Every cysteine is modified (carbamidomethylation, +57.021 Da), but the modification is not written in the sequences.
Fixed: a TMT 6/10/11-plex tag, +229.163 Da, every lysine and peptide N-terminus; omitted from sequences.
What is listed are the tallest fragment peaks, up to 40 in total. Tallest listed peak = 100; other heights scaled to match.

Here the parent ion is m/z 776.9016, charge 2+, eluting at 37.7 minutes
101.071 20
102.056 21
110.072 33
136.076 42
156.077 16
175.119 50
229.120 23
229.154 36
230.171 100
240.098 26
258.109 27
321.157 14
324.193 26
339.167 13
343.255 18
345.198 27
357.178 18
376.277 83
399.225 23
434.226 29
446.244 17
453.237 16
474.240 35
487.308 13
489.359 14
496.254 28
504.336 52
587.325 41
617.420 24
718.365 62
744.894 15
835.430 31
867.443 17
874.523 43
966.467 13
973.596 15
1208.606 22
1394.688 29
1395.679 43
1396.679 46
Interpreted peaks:
  175.119 y1 +R
  496.254 y4 +SAY
  835.430 y7 +PLE
  966.467 y8 +M
  1208.606 y10 +EL
  345.198 b1 +D
  474.240 b2 +E
  587.325 b3 +L
  718.365 b4 +M
  321.157 y2-NH3
  446.244 a2
  102.056 E immonium
  136.076 Y immonium
  230.171 cleaved tag
Sequence: DELMPLESAYR, probability 0.99
PTMs: only the fixed ones; Theoretical neutral mass: 1551.7806 Da; Mass error: +5.2 ppm; Matched intensity: 41%

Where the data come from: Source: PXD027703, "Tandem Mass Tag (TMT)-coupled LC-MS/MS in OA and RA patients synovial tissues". The sample is from Homo sapiens. Recorded for this sample: run type: fraction series; material: synovial tissue; mixed groups: rheumatoid arthritis pools and osteoarthritis pools; extract: high pH reversed-phase peptide fraction. Proteolytic enzyme: trypsin. Run on Q Exactive, fragmented with HCD.